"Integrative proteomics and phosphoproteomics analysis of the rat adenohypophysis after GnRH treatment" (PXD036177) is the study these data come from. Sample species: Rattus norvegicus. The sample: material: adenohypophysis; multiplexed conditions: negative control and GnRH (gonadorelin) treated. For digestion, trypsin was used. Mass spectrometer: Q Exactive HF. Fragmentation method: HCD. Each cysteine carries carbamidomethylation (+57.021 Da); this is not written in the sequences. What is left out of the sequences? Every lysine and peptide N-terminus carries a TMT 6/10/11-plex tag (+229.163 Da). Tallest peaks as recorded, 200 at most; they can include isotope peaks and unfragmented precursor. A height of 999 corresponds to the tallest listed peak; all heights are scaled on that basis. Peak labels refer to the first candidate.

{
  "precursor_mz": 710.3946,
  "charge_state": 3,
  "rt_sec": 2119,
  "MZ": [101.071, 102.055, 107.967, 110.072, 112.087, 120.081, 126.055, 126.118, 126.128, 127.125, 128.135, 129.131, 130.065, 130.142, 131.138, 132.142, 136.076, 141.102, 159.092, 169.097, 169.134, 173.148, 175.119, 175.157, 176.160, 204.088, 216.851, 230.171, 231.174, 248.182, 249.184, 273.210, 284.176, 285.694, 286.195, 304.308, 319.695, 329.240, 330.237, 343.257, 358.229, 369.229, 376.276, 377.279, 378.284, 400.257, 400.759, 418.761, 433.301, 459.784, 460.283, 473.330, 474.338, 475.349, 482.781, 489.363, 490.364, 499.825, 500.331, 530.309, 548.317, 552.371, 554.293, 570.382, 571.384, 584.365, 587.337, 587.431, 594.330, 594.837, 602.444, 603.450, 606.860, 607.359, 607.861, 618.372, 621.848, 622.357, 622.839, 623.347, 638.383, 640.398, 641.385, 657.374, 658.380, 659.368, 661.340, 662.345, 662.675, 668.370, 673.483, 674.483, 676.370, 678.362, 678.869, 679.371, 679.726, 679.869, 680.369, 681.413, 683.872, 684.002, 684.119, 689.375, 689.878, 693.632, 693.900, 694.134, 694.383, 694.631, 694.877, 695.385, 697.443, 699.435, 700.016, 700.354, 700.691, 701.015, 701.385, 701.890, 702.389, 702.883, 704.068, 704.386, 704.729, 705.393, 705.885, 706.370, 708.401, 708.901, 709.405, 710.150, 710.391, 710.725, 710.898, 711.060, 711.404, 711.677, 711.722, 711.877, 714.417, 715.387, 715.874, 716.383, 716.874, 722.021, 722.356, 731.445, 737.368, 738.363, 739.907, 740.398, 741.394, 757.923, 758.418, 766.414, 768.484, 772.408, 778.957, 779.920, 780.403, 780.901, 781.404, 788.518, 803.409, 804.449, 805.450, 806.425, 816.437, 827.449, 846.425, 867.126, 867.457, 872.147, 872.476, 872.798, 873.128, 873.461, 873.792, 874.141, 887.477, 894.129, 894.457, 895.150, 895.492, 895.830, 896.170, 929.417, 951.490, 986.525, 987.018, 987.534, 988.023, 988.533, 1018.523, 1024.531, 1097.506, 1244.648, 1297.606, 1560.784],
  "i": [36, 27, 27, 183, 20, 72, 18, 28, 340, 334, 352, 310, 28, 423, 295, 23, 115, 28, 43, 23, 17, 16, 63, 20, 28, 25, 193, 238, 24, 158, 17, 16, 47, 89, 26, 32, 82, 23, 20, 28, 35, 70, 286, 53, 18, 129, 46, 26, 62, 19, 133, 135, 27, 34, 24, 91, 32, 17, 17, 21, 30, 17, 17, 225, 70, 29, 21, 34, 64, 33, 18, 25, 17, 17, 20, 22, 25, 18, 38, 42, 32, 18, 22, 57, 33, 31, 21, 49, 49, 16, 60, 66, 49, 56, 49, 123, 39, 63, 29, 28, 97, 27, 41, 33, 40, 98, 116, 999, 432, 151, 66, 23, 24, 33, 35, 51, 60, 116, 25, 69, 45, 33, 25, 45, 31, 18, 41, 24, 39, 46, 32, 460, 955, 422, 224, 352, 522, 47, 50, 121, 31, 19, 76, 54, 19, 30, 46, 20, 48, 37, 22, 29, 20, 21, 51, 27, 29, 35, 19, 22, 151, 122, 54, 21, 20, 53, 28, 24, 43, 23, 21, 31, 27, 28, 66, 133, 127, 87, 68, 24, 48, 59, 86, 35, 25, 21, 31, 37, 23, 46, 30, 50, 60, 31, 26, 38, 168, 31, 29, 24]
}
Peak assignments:
376.276,y1
473.330,y2
570.382,y3
285.694,y3++
699.435,y4
587.431,b1
400.257,b3++
594.330,b6++
622.839,b7++
715.874,b8++
780.403,b9++
552.371,y3-H2O
681.413,y4-H2O
704.386,p-H2O+++
704.729,p-NH3+++
710.391,p+++
101.071,immonium Q
102.055,immonium E
159.092,immonium W
230.171,whole tag
126.118,reporter
126.128,reporter
127.125,reporter
128.135,reporter
129.131,reporter
130.142,reporter
131.138,reporter
132.142,reporter isotope
231.174,whole tag isotope
286.195,y3++ isotope
377.279,y1 isotope
378.284,y1 2nd isotope
400.759,b3++ isotope
571.384,y3 isotope
594.837,b6++ isotope
710.725,p+++ isotope
711.060,p+++ 2nd isotope
716.383,b8++ isotope
780.901,b9++ isotope
781.404,b9++ 2nd isotope
Peptide: KPDQMEGWEPPK (confidence 0.99)
Elemental formula: C88[13C]12H156N19[15N]3O26S
Monoisotopic mass: 2128.1595 Da
Precursor error: +1.1 ppm
Cleavages seen: 8 of 11
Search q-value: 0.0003
Observed mass: 2128.162 Da